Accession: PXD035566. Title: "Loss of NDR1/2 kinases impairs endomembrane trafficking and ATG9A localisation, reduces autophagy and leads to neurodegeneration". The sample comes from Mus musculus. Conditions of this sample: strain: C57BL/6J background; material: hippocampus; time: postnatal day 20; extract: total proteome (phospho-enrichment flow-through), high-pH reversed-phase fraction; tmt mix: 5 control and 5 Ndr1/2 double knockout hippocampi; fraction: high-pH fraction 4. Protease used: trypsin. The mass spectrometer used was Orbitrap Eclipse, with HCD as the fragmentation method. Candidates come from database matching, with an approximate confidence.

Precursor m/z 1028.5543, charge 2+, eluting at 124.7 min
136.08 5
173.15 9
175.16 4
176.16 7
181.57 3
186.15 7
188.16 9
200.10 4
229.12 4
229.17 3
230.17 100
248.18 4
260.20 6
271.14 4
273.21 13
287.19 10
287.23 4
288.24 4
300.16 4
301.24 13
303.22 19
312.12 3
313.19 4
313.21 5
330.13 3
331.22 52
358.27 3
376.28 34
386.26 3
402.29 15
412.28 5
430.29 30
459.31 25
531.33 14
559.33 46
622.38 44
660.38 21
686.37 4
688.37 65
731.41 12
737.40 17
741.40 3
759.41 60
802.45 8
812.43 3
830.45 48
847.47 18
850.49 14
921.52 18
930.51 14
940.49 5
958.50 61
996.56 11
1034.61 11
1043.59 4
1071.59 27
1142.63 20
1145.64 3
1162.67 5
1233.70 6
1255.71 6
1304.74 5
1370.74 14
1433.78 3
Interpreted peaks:
136.08  Y immonium
200.10  internal-AQ
229.12  internal-VE
230.17  cleaved tag
271.14  internal-AAQ
300.16  internal-ALD
303.22  a1
312.12  internal-EEA-H2O
313.19  internal-AQL
330.13  internal-EEA
331.22  b1
358.27  y1-H2O
376.28  y1
402.29  a2
412.28  b2-H2O
430.29  b2
459.31  y2-CH4SO
531.33  a3
559.33  b3
622.38  y3-CH4SO
660.38  a4
686.37  y3
688.37  b4
731.41  a5
737.40  y4-CH4SO
741.40  b5-H2O
759.41  b5
802.45  a6
812.43  b6-H2O
830.45  b6
850.49  y5-CH4SO
921.52  y6-CH4SO
930.51  a7
940.49  b7-H2O
958.50  b7
996.56  p-CH4SO^2+
1034.61  y7-CH4SO
1043.59  a8
1071.59  b8
1142.63  b9
1162.67  y8-CH4SO
1233.70  y9-CH4SO
1255.71  b10
1304.74  y10-CH4SO
1370.74  b11
1433.78  y11-CH4SO
Candidates:
- [+229.1629]-TVEEAAQLALDYM[+15.9949]K[+229.1629]	very strong
Elemental formula: C85[13C]8H152N18[15N]2O29S
Matched intensity: 88%
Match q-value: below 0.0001
From protein: Isoaspartyl peptidase/L-asparaginase (Asrgl1, Q8C0M9)
Protein positions: 260-273
Organism: Mus musculus
Precursor neutral mass: 2055.094 Da
Order taken from the database: Y12-M13